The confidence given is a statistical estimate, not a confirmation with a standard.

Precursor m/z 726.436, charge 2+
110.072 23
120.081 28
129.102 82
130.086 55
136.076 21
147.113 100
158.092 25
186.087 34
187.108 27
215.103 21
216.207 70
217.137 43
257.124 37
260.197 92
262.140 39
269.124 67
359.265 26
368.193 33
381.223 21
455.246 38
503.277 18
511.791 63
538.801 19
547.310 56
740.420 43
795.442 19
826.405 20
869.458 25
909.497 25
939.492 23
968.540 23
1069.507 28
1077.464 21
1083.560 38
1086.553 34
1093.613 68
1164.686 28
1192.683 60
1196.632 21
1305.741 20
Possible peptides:
#1 GSALRNPVNLAVLK [90%]
Mods: none | Calculated mass: 1450.8620 Da | Matched intensity: 49% | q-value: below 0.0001 | Protein: Glutamate receptor (Gria1, Q7TNB5) | Organism: Mus musculus | Neutral mass: 1450.857 Da
Ion assignments:
110.072 23 unassigned
120.081 28 unassigned
129.102 82 y1-H2O
130.086 55 y1-NH3
136.076 21 unassigned
147.113 100 y1
158.092 25 unassigned
186.087 34 unassigned
187.108 27 unassigned
215.103 21 unassigned
216.207 70 unassigned
217.137 43 unassigned
257.124 37 unassigned
260.197 92 y2
262.140 39 unassigned
269.124 67 unassigned
359.265 26 y3
368.193 33 unassigned
381.223 21 unassigned
455.246 38 b9++
503.277 18 b10-NH3++
511.791 63 b10++
538.801 19 b11-NH3++
547.310 56 b11++
740.420 43 unassigned
795.442 19 b8
826.405 20 unassigned
869.458 25 unassigned
909.497 25 b9
939.492 23 unassigned
968.540 23 unassigned
1069.507 28 unassigned
1077.464 21 unassigned
1083.560 38 unassigned
1086.553 34 unassigned
1093.613 68 b11
1164.686 28 a12
1192.683 60 b12
1196.632 21 unassigned
1305.741 20 unassigned

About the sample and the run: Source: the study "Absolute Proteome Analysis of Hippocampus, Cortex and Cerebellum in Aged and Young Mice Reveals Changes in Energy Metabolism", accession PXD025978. The sample analysed here came from Mus musculus. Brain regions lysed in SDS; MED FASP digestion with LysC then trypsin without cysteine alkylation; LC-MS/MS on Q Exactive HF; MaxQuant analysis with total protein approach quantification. Peptides were generated by digestion with trypsin. Instrument and fragmentation method: Q Exactive HF, HCD.